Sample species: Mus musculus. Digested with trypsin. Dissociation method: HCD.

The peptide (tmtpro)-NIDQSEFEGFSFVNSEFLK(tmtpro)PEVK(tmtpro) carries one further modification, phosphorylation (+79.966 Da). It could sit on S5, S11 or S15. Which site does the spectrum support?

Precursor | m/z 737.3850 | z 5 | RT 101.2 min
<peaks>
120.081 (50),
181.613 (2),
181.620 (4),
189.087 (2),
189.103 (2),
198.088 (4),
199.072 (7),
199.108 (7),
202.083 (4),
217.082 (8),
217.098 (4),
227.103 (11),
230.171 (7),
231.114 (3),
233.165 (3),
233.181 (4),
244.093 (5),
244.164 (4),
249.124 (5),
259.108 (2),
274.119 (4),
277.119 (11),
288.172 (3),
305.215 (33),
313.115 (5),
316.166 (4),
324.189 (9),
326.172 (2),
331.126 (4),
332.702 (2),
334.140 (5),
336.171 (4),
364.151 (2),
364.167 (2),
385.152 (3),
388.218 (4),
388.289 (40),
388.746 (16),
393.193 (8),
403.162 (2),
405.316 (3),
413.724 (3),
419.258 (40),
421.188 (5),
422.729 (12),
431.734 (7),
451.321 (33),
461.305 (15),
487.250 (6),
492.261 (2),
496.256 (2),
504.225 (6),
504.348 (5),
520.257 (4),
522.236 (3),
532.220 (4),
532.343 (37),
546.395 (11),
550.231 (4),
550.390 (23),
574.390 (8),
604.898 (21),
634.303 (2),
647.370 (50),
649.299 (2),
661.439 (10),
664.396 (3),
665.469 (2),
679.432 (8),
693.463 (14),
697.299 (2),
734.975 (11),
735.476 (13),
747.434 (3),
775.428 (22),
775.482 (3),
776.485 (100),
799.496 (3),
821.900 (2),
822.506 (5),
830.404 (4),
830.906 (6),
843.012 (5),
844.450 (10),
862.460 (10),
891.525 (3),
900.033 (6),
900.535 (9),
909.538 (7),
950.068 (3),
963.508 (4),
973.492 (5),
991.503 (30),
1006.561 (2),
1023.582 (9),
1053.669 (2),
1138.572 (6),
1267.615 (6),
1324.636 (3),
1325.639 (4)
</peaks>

S11 carries the modification: (tmtpro)-NIDQSEFEGFS(ph)FVNSEFLK(tmtpro)PEVK(tmtpro). When tested against y9^2 at 843.012 and y10^2 at 900.033, the placement at S11 holds and the placement at S15 does not. Modification at S11 explains b5 at 862.460, b6 at 991.503 and b8 at 1267.615; modification at S5 does not.

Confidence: 98%
Annotation: 451.321 -> y1, 550.390 -> y2, 679.432 -> y3, 776.485 -> y4, 388.746 -> y4^2, 604.898 -> y5^2, 661.439 -> y6^2, 734.975 -> y7^2, 799.496 -> y8^2, 843.012 -> y9^2, 900.033 -> y10^2, 419.258 -> b1, 532.343 -> b2, 647.370 -> b3, 775.428 -> b4, 862.460 -> b5, 991.503 -> b6, 1138.572 -> b7, 1267.615 -> b8, 1324.636 -> b9, 891.525 -> y10-NH3^2, 844.450 -> b5-H2O, 973.492 -> b6-H2O, 504.348 -> a2, 747.434 -> a4, 963.508 -> a6, 189.087 -> internal SE-CO, 199.072 -> internal SE-H2O, 199.108 -> internal PE-CO, 202.083 -> internal NS, 217.082 -> internal SE, 227.103 -> internal PE, 244.093 -> internal DQ, 249.124 -> internal EF-CO, 259.108 -> internal EF-H2O, 277.119 -> internal EF, 313.115 -> internal DQS-H2O, 326.172 -> internal PEV, 331.126 -> internal DQS, 334.140 -> internal FEG, 364.151 -> internal SEF, 546.395 -> internal LK(tmtpro), 693.463 -> internal FLK(tmtpro), 822.506 -> internal EFLK(tmtpro), 120.081 -> imm F, 305.215 -> whole tag, 735.476 -> y7^2+i, 900.535 -> y10^2+i, 1325.639 -> b9+i